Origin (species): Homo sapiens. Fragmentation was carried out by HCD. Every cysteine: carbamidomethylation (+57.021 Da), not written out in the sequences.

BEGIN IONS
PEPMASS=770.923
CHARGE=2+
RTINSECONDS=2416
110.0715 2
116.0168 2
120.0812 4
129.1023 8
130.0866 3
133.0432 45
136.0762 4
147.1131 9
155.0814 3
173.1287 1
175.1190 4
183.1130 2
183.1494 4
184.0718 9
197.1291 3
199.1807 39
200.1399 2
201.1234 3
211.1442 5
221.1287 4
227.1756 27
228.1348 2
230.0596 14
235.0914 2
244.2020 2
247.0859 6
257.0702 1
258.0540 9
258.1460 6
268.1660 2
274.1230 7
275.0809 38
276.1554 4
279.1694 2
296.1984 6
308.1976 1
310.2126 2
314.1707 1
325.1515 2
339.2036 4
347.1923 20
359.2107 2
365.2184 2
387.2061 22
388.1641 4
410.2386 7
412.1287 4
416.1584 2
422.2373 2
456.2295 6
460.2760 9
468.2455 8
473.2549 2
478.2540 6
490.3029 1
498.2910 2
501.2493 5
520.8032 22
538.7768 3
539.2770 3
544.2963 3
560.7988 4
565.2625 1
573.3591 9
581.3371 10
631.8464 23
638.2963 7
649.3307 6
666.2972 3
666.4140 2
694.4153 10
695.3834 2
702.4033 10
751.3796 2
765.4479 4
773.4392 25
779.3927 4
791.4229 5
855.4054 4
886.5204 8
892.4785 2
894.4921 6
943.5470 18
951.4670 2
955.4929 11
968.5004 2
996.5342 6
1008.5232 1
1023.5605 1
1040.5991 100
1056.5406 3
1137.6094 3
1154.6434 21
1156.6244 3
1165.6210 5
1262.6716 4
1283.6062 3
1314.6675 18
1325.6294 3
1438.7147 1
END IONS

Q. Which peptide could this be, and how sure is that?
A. LLCNPGLAELIAEK - very strong

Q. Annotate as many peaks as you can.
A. 129.1023 is y(1)-H2O | 130.0866 is y(1)-NH3 | 133.0432 is Imm-C(cam) | 147.1131 is y(1) | 155.0814 is internal-PG | 199.1807 is a(2) | 227.1756 is b(2) | 247.0859 is internal-CN-CO | 258.1460 is y(2)-H2O | 268.1660 is internal-PGL | 274.1230 is internal-LC | 275.0809 is internal-CN | 276.1554 is y(2) | 314.1707 is internal-LAE | 339.2036 is internal-PGLA | 347.1923 is y(3) | 359.2107 is a(3) | 387.2061 is b(3) | 388.1641 is internal-LCN | 460.2760 is y(4) | 468.2455 is internal-PGLAE | 473.2549 is a(4) | 501.2493 is b(4) | 520.8032 is y(10)^2 | 573.3591 is y(5) | 638.2963 is b(6)-NH3 | 649.3307 is y(12)-NH3^2 | 702.4033 is y(6) | 751.3796 is b(7)-NH3 | 773.4392 is y(7) | 886.5204 is y(8) | 943.5470 is y(9) | 951.4670 is b(9)-NH3 | 1040.5991 is y(10) | 1137.6094 is y(11)-NH3 | 1154.6434 is y(11) | 1314.6675 is y(12)

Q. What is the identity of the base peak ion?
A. It is y(10) at m/z 1040.5991: the last 10 residues (PGLAELIAEK), charge 1+.